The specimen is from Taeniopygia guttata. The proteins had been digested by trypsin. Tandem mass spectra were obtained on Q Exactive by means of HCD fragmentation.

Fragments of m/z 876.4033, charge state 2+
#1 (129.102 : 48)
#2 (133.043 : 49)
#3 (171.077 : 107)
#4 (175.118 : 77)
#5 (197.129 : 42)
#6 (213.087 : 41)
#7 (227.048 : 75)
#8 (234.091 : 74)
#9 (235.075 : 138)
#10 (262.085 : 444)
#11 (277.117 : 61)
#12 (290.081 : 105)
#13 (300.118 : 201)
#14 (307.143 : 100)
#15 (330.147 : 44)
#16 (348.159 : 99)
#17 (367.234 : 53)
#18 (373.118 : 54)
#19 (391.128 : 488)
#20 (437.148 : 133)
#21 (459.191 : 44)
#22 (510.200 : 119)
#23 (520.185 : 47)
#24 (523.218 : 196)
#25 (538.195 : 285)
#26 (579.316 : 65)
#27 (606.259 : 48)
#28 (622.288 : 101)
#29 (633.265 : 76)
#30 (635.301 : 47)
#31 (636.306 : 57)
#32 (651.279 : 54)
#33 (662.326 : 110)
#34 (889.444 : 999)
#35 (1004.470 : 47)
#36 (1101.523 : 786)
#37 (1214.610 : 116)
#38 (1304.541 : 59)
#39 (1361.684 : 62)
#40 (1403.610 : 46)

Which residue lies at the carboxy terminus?
Residue: lysine (K).

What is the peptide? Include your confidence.
TC(cam)EFLPDPGLVSEC(cam)K
P(correct): 0.99

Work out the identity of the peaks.
129.102 (y1-H2O), 133.043 (imm C(cam)), 213.087 (int. PD), 234.091 (a2), 262.085 (b2), 277.117 (int. EF), 290.081 (int. C(cam)E), 307.143 (y2), 367.234 (int. PGLV), 373.118 (b3-H2O), 391.128 (b3), 437.148 (int. C(cam)EF), 510.200 (a4), 520.185 (b4-H2O), 523.218 (y4), 538.195 (b4), 579.316 (int. PDPGLV), 622.288 (y5), 633.265 (b5-H2O), 651.279 (b5), 889.444 (y8), 1004.470 (y9), 1101.523 (y10), 1214.610 (y11), 1361.684 (y12)